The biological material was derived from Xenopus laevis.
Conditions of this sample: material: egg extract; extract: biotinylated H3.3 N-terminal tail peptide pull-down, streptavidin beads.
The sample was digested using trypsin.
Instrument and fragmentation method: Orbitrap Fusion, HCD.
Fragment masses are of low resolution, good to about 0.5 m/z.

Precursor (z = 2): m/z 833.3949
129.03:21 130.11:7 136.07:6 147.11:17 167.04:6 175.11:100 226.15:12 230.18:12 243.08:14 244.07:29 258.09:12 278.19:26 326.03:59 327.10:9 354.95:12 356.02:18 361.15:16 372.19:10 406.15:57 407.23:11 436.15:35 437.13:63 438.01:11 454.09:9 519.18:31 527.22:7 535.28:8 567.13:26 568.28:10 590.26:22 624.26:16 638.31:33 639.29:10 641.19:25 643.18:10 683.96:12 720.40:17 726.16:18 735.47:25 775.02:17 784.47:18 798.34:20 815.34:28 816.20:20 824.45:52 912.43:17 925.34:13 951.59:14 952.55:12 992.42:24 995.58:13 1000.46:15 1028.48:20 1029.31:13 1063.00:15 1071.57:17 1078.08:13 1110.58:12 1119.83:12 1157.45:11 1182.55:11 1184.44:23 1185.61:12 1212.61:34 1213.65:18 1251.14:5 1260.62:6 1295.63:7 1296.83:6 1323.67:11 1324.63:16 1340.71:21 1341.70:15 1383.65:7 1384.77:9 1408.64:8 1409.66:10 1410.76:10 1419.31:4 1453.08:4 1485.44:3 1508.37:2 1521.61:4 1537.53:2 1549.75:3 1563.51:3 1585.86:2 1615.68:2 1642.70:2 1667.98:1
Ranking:
1. QENIRINGCAIQC(triox)R, 90%
Mods: trioxidation on C13
Error: +1.8 ppm
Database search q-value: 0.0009
Measured neutral mass: 1664.775 Da
Explained peaks: 175.11 -> y(1), 326.03 -> y(2), 454.09 -> y(3), 567.13 -> y(4), 638.31 -> y(5), 798.34 -> y(7), 912.43 -> y(8), 1408.64 -> y(12), 258.09 -> b(2), 372.19 -> b(3), 641.19 -> b(5), 925.34 -> b(8), 1028.48 -> b(9), 1212.61 -> b(11), 1340.71 -> b(12), 436.15 -> y(3)-H2O, 437.13 -> y(3)-NH3, 624.26 -> b(5)-NH3, 1323.67 -> b(12)-NH3, 230.18 -> a(2), 1000.46 -> a(9), 1071.57 -> a(10), 824.45 -> precursor-H2O^2+, 438.01 -> y(3)-NH3 13C, 568.28 -> y(4) 13C, 639.29 -> y(5) 13C, 1029.31 -> b(9) 13C, 1213.65 -> b(11) 13C, 1341.70 -> b(12) 13C